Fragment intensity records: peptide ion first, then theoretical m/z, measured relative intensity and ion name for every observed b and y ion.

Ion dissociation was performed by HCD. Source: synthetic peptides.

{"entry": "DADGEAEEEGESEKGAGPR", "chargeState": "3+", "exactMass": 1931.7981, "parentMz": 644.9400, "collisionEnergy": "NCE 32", "mzs": [723.3288,187.0713,873.8743,623.2889,816.3608,687.8102,987.4854,302.0983,801.4213,558.7676,457.2518,494.2463,787.8501,1116.5280,585.3467,1245.5706,329.1932,359.1198,488.1623,930.4639,714.3893,400.2303,175.1190,272.1717], "intensities": [100,62,44,42,38,38,33,33,22,21,18,18,18,17,12,12,10,9,7,6,6,5,5,4], "ion": ["y14(2+)","b2","y17(2+)","y12(2+)","y16(2+)","y13(2+)","y10","b3","y8","y11(2+)","y5","y10(2+)","y15(2+)","y11","y6","y12","y3","b4","b5","y9","y7","y4","y1","y2"]}

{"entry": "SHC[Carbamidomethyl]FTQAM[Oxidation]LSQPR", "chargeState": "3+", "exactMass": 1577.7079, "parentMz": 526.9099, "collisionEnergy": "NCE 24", "mzs": [487.2623,600.3464,416.6740,747.3818,832.3406,490.1917,272.1717,761.3035,818.4189,374.1945,979.3760,409.7131,400.2303,633.2449,381.1554,225.0982,532.1973,300.6768,317.1261,546.7337,385.1289,654.2790,175.1190,590.2497,524.2662,473.7424,946.4775,1092.4601,677.8157,244.1348], "intensities": [100,99,41,40,37,36,33,26,23,22,20,19,18,13,12,12,10,8,6,6,5,5,5,3,2,2,2,1,1,1], "ion": ["y4","y5","b7(2+)","y6","b7","b8(2+)","y2","b6","y7","y6(2+)","b8","y7(2+)","y3","b5","b6(2+)","b2","b4","y5(2+)","b5(2+)","b9(2+)","b3","b11(2+)","y1","b10(2+)","y9(2+)","y8(2+)","y8","b9","y11(2+)","y4(2+)"]}

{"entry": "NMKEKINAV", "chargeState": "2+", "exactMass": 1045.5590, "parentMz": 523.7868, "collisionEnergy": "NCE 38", "mzs": [801.4828,118.0863,189.1234,673.3879,503.2282,401.2451,544.3453,744.4073,246.0907,303.1663,631.3232,466.7653,858.4502,465.2473,932.5234,416.2504,374.1856,372.7073], "intensities": [100,56,52,50,39,35,34,28,25,16,13,13,12,8,7,6,6,5], "ion": ["y7","y1","y2","y6","b4","y7(2+)","y5","b6","b2","y3","b5","y8(2+)","b7","b8(2+)","y8","y4","b3","b6(2+)"]}

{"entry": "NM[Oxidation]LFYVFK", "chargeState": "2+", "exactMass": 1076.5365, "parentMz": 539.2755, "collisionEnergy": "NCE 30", "mzs": [703.3813,816.4655,262.0856,294.1812,556.3130,147.1128,393.2496,522.2381,375.1697,482.2541,963.5009], "intensities": [100,90,71,64,44,37,30,24,17,7,3], "ion": ["y5","y6","b2","y2","y4","y1","y3","b4","b3","y7(2+)","y7"]}

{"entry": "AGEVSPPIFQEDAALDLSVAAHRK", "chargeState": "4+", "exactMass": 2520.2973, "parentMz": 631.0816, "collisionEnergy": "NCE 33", "mzs": [258.1085,582.3470,768.4475,748.3968,996.5585,751.3985,683.8755,881.5316,681.4155,812.4261,541.2617,555.3250,511.3099,885.9603,693.3725,626.3621,590.8435,129.0659,1109.6426,441.2694,638.3144,440.2728,991.0287,444.2089,898.4669,357.1768,303.2139,498.7829,1180.6797,384.7274,147.1128,1251.7168,661.0215,341.2114,1495.7864,291.6772,1039.5551,1366.7438,817.4273,942.5023,792.4045], "intensities": [100,89,89,81,66,65,60,51,47,44,44,41,41,39,39,38,37,37,31,28,27,27,23,23,20,18,16,16,15,14,12,8,8,8,7,7,7,5,5,5,4], "ion": ["b3","y5","y7","y14(2+)","y9","b8","y13(2+)","y8","y6","y15(2+)","b6","y10(2+)","y4","y16(2+)","y19(3+)","y12(2+)","y11(2+)","b2","y10","y8(2+)","b7","y3","y18(2+)","b5","b9","b4","y2","y9(2+)","y11","y7(2+)","y1","y12","y18(3+)","y6(2+)","y14","y5(2+)","y19(2+)","y13","y23(3+)","y17(2+)","b23(3+)"]}

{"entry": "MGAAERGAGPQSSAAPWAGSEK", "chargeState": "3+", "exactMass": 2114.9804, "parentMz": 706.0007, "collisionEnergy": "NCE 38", "mzs": [774.3781,491.2460,801.3672,420.2089,189.0692,845.4152,260.1064,677.3253,387.6927,744.3458,147.1128,916.4523,363.1874,1090.5164,1003.4843,1026.4785,513.7429,964.4665,616.2872,276.1554,1315.6277,992.9772,673.3086,545.7618,449.7136], "intensities": [100,53,48,37,31,27,22,22,21,20,16,16,13,11,10,9,7,7,6,6,5,4,4,4,4], "ion": ["y7","y5","b9","y4","b2","y8","b3","y6","y7(2+)","b8","y1","y9","y3","y11","y10","b11","b11(2+)","y20(2+)","b6","y2","y13","y21(2+)","b7","y11(2+)","b10(2+)"]}

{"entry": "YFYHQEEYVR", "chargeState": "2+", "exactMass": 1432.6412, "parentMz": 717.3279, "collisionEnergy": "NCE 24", "mzs": [562.2620,480.7303,823.3945,960.4534,635.7962,1123.5167,311.1390,695.3359,611.2612,739.3198,175.1190,566.2933,437.2507,1259.5367,997.4050,868.3624,474.2024,1160.4684,274.1874,580.7378,1270.5851], "intensities": [100,65,46,42,33,32,31,25,14,12,11,9,9,7,6,6,5,4,3,1,1], "ion": ["y8(2+)","y7(2+)","y6","y7","y9(2+)","y8","b2","y5","b4","b5","y1","y4","y3","b9","b7","b6","b3","b8","y2","b8(2+)","y9"]}

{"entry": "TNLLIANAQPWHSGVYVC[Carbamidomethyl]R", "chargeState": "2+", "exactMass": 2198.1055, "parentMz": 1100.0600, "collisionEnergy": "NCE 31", "mzs": [1260.5942,329.1819,442.2660,216.0979,840.4033,811.4672,977.4622,555.3501,753.3712,597.2814,822.8886,1573.7329,1388.6528,335.1496,879.4307,1644.7700,626.3872,1459.6899,787.3701,175.1190,935.9727,1163.5415,434.2180,939.5258,630.8008,696.3497], "intensities": [100,100,55,49,32,22,21,19,15,15,13,13,13,12,11,11,9,7,7,7,6,4,4,3,3,2], "ion": ["y10","b3","b4","b2","y7","b8","y8","b5","y6","y4","y14(2+)","y13","y11","y2","y15(2+)","y14","b6","y12","y13(2+)","y1","y16(2+)","y9","y3","b9","y10(2+)","y5"]}

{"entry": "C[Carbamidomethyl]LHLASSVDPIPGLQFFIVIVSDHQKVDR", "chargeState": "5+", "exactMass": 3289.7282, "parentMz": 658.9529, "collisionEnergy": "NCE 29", "mzs": [700.0530,983.4615,648.3569,492.2344,540.7607,598.8228,984.4857,492.7465,542.2807,851.9674,704.8990,1049.5758,778.4332,769.3661,595.3021,1001.0494,868.4346,868.4454,1193.5983,391.7170,597.3028,915.9967,682.3341,411.1809,1083.5542,782.4268,517.3093,737.7477,524.2650,1196.6382,645.3679,808.4409,470.2684,449.2305,389.2143], "intensities": [100,22,18,17,16,15,14,13,12,11,10,9,8,7,6,4,4,4,3,3,3,3,3,3,3,3,2,2,2,2,2,2,1,1,1], "ion": ["y18(3+)","b9","y11(2+)","b9(2+)","b10(2+)","y10(2+)","y8","y8(2+)","y9(2+)","y14(2+)","y12(2+)","y18(2+)","y13(2+)","b7","b5","y17(2+)","b8","b16(2+)","b11","y6(2+)","b11(2+)","y15(2+)","b6","b3","y9","y6","y4","y19(3+)","b4","y10","y5","y21(3+)","y12(3+)","y7(2+)","y3"]}

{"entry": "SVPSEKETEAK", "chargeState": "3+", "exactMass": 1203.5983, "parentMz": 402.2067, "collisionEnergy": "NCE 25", "mzs": [509.7562,187.1077,461.2298,218.1499,921.4524,147.1128,834.4203,705.3777,577.2828,448.2402,353.1925,417.7138], "intensities": [100,12,10,9,6,5,4,3,2,2,1,1], "ion": ["y9(2+)","b2","y8(2+)","y2","y8","y1","y7","y6","y5","y4","y6(2+)","y7(2+)"]}